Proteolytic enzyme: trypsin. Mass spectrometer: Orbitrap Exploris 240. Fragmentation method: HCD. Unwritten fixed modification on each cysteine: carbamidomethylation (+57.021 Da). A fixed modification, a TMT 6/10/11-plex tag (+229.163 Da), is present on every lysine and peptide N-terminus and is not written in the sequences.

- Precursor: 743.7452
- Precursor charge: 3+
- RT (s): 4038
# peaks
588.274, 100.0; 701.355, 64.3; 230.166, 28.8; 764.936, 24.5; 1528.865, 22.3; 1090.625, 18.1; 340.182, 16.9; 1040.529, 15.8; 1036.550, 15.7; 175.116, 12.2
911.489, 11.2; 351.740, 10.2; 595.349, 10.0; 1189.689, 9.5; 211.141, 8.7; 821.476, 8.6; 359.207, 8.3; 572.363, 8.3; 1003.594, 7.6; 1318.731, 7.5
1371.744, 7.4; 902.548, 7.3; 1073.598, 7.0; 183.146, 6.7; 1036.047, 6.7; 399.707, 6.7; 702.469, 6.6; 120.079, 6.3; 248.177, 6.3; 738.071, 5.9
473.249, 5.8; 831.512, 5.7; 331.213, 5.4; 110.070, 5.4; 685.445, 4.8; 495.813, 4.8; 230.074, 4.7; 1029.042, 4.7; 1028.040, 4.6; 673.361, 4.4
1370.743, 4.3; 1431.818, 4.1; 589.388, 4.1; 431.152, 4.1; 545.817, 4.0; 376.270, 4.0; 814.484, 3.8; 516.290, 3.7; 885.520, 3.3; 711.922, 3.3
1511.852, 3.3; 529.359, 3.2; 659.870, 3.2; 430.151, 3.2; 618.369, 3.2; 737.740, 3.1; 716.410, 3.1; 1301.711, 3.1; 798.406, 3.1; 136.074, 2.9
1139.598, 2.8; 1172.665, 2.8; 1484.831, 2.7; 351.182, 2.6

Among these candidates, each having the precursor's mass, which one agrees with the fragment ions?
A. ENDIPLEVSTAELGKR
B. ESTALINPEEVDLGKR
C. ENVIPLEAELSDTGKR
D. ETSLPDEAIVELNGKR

ENDIPLEVSTAELGKR, option A. Matching the b and y ions to the spectrum gives 26 for A, 5 for B, 4 for C and 3 for D.

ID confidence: 99%
Interpreted peaks:
* 175.116 = y1
* 589.388 = y3
* 702.469 = y4
* 351.740 = y4(2+)
* 831.512 = y5
* 902.548 = y6
* 1003.594 = y7
* 1090.625 = y8
* 545.817 = y8(2+)
* 1189.689 = y9
* 595.349 = y9(2+)
* 1318.731 = y10
* 659.870 = y10(2+)
* 1431.818 = y11
* 716.410 = y11(2+)
* 1528.865 = y12
* 764.936 = y12(2+)
* 821.476 = y13(2+)
* 359.207 = b1
* 473.249 = b2
* 588.274 = b3
* 701.355 = b4
* 798.406 = b5
* 911.489 = b6
* 1040.529 = b7
* 1139.598 = b8
* 572.363 = y3-NH3
* 685.445 = y4-NH3
* 814.484 = y5-NH3
* 885.520 = y6-NH3
* 1073.598 = y8-NH3
* 1172.665 = y9-NH3
* 1301.711 = y10-NH3
* 1511.852 = y12-NH3
* 331.213 = a1
* 673.361 = a4
* 737.740 = precursor-H2O(3+)
* 738.071 = precursor-NH3(3+)
* 183.146 = internal IP-CO
* 211.141 = internal IP
* 230.074 = internal ND
* 340.182 = internal PLE
* 230.166 = cleaved tag